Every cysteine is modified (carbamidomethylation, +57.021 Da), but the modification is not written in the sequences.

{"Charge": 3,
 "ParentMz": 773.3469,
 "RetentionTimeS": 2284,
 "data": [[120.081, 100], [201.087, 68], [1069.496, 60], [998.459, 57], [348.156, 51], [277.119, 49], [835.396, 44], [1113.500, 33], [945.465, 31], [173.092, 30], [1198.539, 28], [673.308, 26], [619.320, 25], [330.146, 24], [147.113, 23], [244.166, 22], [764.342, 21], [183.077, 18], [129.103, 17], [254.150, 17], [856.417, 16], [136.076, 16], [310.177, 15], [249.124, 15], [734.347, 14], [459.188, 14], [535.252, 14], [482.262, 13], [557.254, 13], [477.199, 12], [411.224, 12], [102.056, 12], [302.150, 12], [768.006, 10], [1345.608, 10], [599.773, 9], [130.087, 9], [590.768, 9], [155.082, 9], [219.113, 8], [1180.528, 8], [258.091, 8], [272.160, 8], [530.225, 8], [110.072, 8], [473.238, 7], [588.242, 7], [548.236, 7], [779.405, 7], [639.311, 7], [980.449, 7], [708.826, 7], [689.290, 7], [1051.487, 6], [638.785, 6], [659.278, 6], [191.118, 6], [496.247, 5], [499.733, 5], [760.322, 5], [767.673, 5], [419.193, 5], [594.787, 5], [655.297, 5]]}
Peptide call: (+42.01)-DRTDSREAFEAYTDHATYK (prob. 0.99)
Mods: acetylation on the N-terminus; Calculated mass: 2317.0247 Da; Error: -2.5 ppm; Source protein: Plexin-B2 (PLXNB2, O15031); Position in protein: 189-207; Protein's organism: Homo sapiens; Measured neutral mass: 2317.019 Da; Residues whose order the peaks leave open: D1-D4, S5-E7
Peak identities: [(102.056, "immonium E"), (110.072, "immonium H"), (120.081, "immonium F"), (129.103, "y1-H2O+"), (130.087, "y1-NH3+"), (136.076, "immonium Y"), (147.113, "y1+"), (155.082, "internal-AT-H2O"), (173.092, "internal-AT"), (183.077, "internal-EA-H2O"), (191.118, "internal-AF-CO"), (201.087, "internal-EA"), (219.113, "internal-AF"), (249.124, "internal-FE-CO"), (277.119, "internal-FE"), (310.177, "y2+"), (330.146, "internal-EAF-H2O"), (348.156, "internal-EAF"), (411.224, "y3+"), (419.193, "internal-AFEA"), (477.199, "internal-EAFE"), (482.262, "y4+"), (499.733, "y8++"), (530.225, "b4+"), (535.252, "y9++"), (590.768, "y10-H2O++"), (599.773, "y10++"), (619.320, "y5+"), (673.308, "y11++"), (708.826, "y12++"), (734.347, "y6+"), (764.342, "y13-H2O++"), (767.673, "precursor-NH3+++"), (768.006, "precursor-NH3+++ iso1"), (835.396, "y7+"), (980.449, "y8-H2O+"), (998.459, "y8+"), (1051.487, "y9-H2O+"), (1069.496, "y9+"), (1180.528, "y10-H2O+"), (1198.539, "y10+"), (1345.608, "y11+")]

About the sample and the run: The sample originates from Homo sapiens. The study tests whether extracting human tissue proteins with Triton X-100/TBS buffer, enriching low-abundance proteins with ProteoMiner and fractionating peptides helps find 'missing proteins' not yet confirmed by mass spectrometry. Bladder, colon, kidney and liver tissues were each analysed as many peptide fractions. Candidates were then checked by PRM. Experimental condition: material: kidney tissue; method: LC-MS/MS, Q Exactive HF. Fragmented by HCD.